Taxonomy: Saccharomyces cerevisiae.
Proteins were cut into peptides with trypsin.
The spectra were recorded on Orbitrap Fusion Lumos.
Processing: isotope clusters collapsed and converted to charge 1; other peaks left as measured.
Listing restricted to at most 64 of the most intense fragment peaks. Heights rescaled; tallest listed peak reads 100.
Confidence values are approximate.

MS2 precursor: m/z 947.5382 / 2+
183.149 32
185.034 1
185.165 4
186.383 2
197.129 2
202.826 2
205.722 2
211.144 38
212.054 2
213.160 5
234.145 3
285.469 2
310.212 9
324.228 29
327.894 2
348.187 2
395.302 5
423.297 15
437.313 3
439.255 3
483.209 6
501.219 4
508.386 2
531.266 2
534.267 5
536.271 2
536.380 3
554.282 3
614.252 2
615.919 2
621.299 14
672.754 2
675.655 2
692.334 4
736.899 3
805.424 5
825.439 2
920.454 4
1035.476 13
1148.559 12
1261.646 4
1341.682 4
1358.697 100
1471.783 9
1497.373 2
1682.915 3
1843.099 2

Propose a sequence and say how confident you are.
#1 VLPILPLIDDLASWNSK - 99%

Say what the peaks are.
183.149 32 int. LP-CO
185.034 1 none
185.165 4 a2
186.383 2 none
197.129 2 none
202.826 2 none
205.722 2 none
211.144 38 int. LP
212.054 2 none
213.160 5 b2
234.145 3 y2
285.469 2 none
310.212 9 b3
324.228 29 int. LPI
327.894 2 none
348.187 2 y3
395.302 5 a4
423.297 15 b4
437.313 3 int. LPIL
439.255 3 int. PLID
483.209 6 none
501.219 4 none
508.386 2 a5
531.266 2 none
534.267 5 y4
536.271 2 none
536.380 3 b5
554.282 3 int. PLIDD
614.252 2 none
615.919 2 none
621.299 14 y5
672.754 2 none
675.655 2 none
692.334 4 y6
736.899 3 none
805.424 5 y7
825.439 2 none
920.454 4 y8
1035.476 13 y9
1148.559 12 y10
1261.646 4 y11
1341.682 4 y12-NH3
1358.697 100 y12
1471.783 9 y13
1497.373 2 none
1682.915 3 none
1843.099 2 none

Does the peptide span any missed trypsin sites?
None present.